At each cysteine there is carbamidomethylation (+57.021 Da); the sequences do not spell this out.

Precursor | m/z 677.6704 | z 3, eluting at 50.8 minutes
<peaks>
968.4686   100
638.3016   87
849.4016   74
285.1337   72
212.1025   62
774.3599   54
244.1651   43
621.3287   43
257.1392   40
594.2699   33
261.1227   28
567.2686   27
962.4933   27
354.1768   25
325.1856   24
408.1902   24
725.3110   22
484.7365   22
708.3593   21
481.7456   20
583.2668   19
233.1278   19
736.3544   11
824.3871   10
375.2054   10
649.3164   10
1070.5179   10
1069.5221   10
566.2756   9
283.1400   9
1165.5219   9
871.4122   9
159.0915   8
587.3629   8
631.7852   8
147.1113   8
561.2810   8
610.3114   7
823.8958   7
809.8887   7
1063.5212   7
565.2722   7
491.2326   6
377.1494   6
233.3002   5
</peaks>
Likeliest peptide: HFPGQAPNLTPYFWMPK
Probability: 0.99
Calculated monoisotopic mass: 2029.9873 Da | Matched intensity: 80% | Protein match: Asparagine synthetase [glutamine-hydrolyzing] (NEZAVI_LOCUS5602, A0A9P0EAP7) | Position in protein: 530-546 | Organism: Nezara viridula | Observed mass: 2029.989 Da
Fragment assignments: 968.4686 [y7], 638.3016 [b6], 849.4016 [b8], 285.1337 [b2], 212.1025 [internal PN], 244.1651 [y2], 257.1392 [a2], 594.2699 [internal PYFW], 261.1227 [internal PY], 567.2686 [b5], 962.4933 [b9], 354.1768 [internal PGQA], 325.1856 [internal PNL], 408.1902 [internal PYF], 725.3110 [internal PYFWM], 484.7365 [y7^2], 708.3593 [y5], 481.7456 [b9^2], 233.1278 [internal PY-28], 375.2054 [y3], 1070.5179 [y8 13C], 1069.5221 [y8], 283.1400 [internal PGQ], 871.4122 [y6], 159.0915 [imm(W)], 147.1113 [y1], 561.2810 [y4], 610.3114 [a6], 1063.5212 [b10], 565.2722 [internal PGQAPN]

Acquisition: Sample: Nezara viridula. Conditions of this sample: material: salivary glands; sex and stage: mature female; extract: soluble protein extract, trypsin digest. The peptides result from digestion with trypsin. For these measurements the instrument was Q Exactive Plus.